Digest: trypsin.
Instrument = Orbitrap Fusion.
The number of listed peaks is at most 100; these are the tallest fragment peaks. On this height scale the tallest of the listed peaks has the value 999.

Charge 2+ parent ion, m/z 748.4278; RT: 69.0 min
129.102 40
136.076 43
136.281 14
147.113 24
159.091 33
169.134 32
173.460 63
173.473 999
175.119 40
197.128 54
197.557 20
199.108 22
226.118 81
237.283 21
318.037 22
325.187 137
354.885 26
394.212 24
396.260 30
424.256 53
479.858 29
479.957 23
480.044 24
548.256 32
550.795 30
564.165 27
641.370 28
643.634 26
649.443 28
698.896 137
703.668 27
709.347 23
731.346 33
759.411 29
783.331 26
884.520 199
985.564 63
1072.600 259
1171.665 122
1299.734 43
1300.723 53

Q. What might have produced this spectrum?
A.
1. VPQVSTPTLVEVAR, near certain

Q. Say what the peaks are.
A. 169.134 -> a2; 175.119 -> y1; 197.128 -> b2; 325.187 -> b3; 396.260 -> a4; 424.256 -> b4; 641.370 -> y12-H2O²⁺; 698.896 -> y13²⁺; 884.520 -> y8; 985.564 -> y9; 1072.600 -> y10; 1171.665 -> y11; 1299.734 -> y12

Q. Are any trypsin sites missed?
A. None.

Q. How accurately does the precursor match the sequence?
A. The computed m/z is 748.4276; the error is therefore +0.3 ppm.

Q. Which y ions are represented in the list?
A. y1, y8, y9, y10, y11, y12 and y13.